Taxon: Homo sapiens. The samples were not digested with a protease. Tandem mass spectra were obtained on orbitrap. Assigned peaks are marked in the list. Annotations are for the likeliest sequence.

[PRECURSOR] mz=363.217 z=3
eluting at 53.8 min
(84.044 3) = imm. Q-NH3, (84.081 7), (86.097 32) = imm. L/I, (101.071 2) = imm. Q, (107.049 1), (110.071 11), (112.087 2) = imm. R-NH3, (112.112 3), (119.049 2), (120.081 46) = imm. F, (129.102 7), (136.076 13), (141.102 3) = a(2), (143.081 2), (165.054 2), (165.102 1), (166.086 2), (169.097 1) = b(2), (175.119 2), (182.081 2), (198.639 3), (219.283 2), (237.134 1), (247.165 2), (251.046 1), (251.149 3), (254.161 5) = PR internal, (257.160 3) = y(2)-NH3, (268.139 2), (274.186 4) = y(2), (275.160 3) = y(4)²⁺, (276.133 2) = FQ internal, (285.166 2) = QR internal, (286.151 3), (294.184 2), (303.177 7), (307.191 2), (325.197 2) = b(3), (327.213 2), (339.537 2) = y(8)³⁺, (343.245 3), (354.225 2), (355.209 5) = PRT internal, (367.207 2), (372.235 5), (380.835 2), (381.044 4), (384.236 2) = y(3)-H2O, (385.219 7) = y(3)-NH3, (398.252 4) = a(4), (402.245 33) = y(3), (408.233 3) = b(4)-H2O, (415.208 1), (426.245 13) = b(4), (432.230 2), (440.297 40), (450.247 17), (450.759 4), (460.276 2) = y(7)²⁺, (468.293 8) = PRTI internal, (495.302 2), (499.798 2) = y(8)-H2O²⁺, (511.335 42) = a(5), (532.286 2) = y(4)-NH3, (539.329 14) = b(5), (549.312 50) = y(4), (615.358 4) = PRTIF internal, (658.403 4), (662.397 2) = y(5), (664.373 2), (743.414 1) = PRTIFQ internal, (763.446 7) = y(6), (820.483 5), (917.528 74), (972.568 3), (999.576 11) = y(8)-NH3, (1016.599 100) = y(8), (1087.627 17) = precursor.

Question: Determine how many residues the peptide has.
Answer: Its length is 9 residues.

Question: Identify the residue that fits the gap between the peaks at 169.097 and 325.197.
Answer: For a gap of 156.100, the match is arginine (R), with residue mass 156.101.

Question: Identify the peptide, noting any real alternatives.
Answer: APRTIFQRV (prob. 99%)